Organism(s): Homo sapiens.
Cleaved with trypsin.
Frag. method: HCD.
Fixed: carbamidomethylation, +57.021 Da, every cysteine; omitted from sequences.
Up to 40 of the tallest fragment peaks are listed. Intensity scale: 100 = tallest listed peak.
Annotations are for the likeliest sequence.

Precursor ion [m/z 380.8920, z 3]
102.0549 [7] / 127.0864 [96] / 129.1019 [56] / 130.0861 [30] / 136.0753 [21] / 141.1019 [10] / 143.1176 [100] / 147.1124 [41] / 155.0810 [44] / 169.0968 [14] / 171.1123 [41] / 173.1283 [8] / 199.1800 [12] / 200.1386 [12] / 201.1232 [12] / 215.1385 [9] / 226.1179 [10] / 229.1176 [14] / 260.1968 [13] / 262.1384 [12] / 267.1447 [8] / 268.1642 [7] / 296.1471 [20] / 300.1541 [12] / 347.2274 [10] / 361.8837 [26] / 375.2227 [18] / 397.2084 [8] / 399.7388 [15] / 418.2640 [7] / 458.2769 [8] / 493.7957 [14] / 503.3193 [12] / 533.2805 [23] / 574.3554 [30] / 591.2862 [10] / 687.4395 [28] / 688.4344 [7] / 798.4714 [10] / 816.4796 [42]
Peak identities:
102.0549  Imm-E
127.0864  a2
129.1019  y1-18
130.0861  y1-17
141.1019  PA-28 internal
143.1176  AV-28 internal
147.1124  y1
155.0810  b2
169.0968  PA internal
171.1123  AV internal
200.1386  AK internal
201.1232  VE-28 internal
226.1179  b3
229.1176  VE internal
262.1384  y2
268.1642  PAV internal
300.1541  AVE internal
361.8837  y10(3+)
375.2227  y3
397.2084  PAVE internal
399.7388  y7-18(2+)
458.2769  y8(2+)
493.7957  y9(2+)
503.3193  y4
574.3554  y5
687.4395  y6
798.4714  y7-18
816.4796  y7
Suggested sequence: GPAVEIAKLDK
Confidence: 99%
Other contenders: none in contention
Modifications: none | Formula: C51H89N13O16 | Mass error: -0.7 ppm | Explained intensity: 83% | Cleavages seen: 10 of 10 | Protein: Dynein axonemal intermediate chain 1 (DNAI1, Q9UI46) | Species: Homo sapiens | Observed mass: 1139.654 Da